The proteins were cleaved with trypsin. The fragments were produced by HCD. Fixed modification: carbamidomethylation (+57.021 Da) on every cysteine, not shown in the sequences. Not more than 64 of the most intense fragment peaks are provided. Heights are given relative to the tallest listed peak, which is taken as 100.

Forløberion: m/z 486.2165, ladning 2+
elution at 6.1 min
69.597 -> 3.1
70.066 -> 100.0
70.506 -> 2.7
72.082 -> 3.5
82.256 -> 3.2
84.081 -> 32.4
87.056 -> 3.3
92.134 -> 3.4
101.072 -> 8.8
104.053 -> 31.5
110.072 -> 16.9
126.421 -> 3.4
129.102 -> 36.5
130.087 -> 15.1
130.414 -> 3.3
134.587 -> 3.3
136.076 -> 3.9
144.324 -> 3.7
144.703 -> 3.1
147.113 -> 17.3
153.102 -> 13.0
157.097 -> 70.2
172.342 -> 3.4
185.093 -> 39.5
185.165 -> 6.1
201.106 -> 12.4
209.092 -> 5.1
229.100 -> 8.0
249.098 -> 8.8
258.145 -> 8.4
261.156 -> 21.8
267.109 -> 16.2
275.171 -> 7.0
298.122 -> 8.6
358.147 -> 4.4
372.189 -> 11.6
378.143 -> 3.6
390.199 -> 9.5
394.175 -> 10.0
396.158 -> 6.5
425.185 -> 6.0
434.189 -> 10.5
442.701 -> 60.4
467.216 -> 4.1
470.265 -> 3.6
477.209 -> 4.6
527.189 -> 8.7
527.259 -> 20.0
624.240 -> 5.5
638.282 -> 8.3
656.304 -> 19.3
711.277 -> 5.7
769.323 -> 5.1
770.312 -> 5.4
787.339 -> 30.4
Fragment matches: 147.113 (y1 +K), 261.156 (y2 +N), 390.199 (y3 +E), 527.259 (y4 +H), 656.304 (y5 +E), 787.339 (y6 +M), 394.175 (y6++), 442.701 (y7++ +P), 185.093 (b2 +SP), 711.277 (b6), 129.102 (y1-H2O), 130.087 (y1-NH3), 372.189 (y3-H2O), 770.312 (y6-NH3), 434.189 (y7-NH3++), 298.122 (b3-H2O), 157.097 (a2), 477.209 (prec-H2O++), 201.106 (int(PM-CO)), 229.100 (int(PM)), 249.098 (int(EH-H2O)), 267.109 (int(EH)), 527.189 (int(MEHE)), 70.066 (imm(P)), 84.081 (imm(K-NH3)), 87.056 (imm(N)), 104.053 (imm(M)), 110.072 (imm(H))
Candidate peptides:
1) SPMEHENK (prob. 99%)
Calculated monoisotopic mass: 970.4178 Da
Mass error: +0.6 ppm
Bond coverage: 7 of 7
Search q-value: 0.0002